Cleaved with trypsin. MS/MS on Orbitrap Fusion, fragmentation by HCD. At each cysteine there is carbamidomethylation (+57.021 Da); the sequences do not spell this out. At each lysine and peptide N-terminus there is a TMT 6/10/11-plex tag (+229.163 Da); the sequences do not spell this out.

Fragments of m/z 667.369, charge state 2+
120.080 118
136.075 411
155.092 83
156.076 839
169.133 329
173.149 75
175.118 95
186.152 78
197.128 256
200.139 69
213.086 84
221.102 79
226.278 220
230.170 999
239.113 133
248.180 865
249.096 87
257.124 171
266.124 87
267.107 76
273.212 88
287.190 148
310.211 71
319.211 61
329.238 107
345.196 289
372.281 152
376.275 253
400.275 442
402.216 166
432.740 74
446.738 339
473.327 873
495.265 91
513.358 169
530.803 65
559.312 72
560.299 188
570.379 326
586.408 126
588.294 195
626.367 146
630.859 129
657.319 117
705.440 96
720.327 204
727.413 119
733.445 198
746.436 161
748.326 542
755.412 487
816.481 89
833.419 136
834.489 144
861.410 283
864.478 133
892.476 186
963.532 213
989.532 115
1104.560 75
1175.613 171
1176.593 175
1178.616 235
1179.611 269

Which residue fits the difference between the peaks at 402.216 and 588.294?
That is a gap of 186.078, so it matches tryptophan (W) (residue mass 186.079).

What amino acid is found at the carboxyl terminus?
Lysine, i.e. K.

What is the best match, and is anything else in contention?
1) DGWCLPK | 99%

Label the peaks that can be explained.
376.275 = y1, 473.327 = y2, 586.408 = y3, 746.436 = y4, 989.532 = y6, 345.196 = b1, 402.216 = b2, 588.294 = b3, 748.326 = b4, 861.410 = b5, 560.299 = a3, 720.327 = a4, 833.419 = a5, 230.170 = whole tag

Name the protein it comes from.
General transcription factor 3C polypeptide 5 (GTF3C5, Q9Y5Q8), residues 436 to 442.

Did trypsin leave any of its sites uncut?
None.

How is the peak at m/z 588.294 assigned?
Ion: b3. m/z: 588.294. Corresponds to the first 3 residues (DGW), charge 1+.

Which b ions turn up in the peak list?
b1, b2, b3, b4 and b5.